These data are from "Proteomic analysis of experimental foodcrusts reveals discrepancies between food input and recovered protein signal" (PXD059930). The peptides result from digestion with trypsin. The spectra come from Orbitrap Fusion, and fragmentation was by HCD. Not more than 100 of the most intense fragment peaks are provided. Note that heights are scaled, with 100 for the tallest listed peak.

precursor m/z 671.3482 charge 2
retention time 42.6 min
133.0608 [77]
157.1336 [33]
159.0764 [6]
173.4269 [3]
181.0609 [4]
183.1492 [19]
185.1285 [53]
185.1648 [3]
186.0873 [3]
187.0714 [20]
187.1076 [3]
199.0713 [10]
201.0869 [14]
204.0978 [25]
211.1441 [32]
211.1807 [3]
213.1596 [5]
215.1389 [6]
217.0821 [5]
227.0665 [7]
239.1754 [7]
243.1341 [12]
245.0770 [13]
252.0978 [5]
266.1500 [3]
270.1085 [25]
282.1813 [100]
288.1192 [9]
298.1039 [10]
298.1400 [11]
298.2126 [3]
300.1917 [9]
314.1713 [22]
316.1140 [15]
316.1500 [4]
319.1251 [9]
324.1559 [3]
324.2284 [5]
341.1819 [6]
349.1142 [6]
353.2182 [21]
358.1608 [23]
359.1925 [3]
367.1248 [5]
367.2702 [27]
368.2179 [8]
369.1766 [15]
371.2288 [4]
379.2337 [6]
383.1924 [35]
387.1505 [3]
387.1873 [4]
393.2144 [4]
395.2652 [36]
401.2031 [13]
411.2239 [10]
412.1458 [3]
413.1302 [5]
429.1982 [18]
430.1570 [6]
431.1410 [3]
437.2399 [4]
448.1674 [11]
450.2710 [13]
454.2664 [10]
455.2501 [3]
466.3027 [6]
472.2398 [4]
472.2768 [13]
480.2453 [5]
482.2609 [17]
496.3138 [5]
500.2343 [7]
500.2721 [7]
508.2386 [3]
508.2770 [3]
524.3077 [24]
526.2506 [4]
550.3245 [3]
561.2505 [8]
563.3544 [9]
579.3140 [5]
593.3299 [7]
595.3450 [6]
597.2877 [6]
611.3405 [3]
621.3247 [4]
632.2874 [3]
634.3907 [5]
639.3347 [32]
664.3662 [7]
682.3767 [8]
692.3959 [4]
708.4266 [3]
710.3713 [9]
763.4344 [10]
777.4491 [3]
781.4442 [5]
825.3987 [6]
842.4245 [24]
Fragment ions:
133.0608	y1+ +N
204.0978	y2+ +A
319.1251	y3+ +D
448.1674	y4+ +E
561.2505	y5+ +I
632.2874	y6+ +A
842.4245	y8+ +PL
185.1285	b2+ +LA
314.1713	b3+ +E
401.2031	b4+ +S
500.2721	b5+ +V
781.4442	b8+ +PLA
186.0873	y2-H2O+
187.0714	y2-NH3+
430.1570	y4-H2O+
431.1410	y4-NH3+
825.3987	y8-NH3+
383.1924	b4-H2O+
482.2609	b5-H2O+
579.3140	b6-H2O+
692.3959	b7-H2O+
763.4344	b8-H2O+
157.1336	a2+
472.2768	a5+
270.1085	internal AES-H2O
282.1813	internal PLA
288.1192	internal AES
298.1039	internal EDA-H2O
298.1400	internal ESV-H2O
298.2126	internal LAI
316.1140	internal EDA
316.1500	internal ESV
358.1608	internal IED
387.1873	internal AESV
395.2652	internal PLAI
429.1982	internal AIED
524.3077	internal PLAIE
639.3347	internal PLAIED
Top hit: LAESVPLAIEDAN
Certainty: 0.99
Lower-ranked matches: none
PTMs: none
Formula: C58H96N14O22
Error: -0.4 ppm
Explained intensity: 62%
Bonds covered: 10 of 12
Protein: Sucrose synthase (SBSS2, Q6SJP5)
Position in protein: 793-805
Residues whose order the peaks leave open: L1-A2, P6-L7